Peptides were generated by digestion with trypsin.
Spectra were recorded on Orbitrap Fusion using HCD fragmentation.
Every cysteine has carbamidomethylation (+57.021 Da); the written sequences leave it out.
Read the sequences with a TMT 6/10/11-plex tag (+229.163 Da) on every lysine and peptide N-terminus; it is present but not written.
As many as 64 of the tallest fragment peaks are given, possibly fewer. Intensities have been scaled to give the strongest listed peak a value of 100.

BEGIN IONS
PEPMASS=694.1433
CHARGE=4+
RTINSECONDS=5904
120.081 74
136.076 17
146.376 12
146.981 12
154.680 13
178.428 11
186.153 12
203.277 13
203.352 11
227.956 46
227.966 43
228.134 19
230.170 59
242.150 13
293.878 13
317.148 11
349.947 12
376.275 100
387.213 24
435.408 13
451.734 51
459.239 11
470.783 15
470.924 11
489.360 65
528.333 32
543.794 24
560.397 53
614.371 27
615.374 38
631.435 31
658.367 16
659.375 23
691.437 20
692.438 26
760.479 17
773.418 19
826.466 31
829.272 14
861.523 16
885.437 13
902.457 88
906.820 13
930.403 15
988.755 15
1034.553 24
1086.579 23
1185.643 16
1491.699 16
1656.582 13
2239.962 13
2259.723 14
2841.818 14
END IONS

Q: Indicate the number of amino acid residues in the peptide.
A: Residue count: 22.

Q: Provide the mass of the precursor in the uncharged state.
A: The value is 2772.544 Da, the product of (m/z − 1.00728) and 4.

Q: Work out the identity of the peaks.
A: y1 (376.275), b6 (902.457), y2 (489.360), intact tag (230.170), y3 (560.397), b3 (528.333), y4 (631.435), b8 (1086.579), b4 (659.375), b5 (773.418), y5 (760.479), y6 (861.523), b9 (1185.643), b6-NH3 (885.437)

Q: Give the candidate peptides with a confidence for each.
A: {"LANMNEIAVQLTSLGQTEAALK": 0.99}

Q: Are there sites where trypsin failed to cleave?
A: There are none.

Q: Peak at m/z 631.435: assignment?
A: For m/z 631.435, the assignment is y4: the last 4 residues (AALK), charge 1+.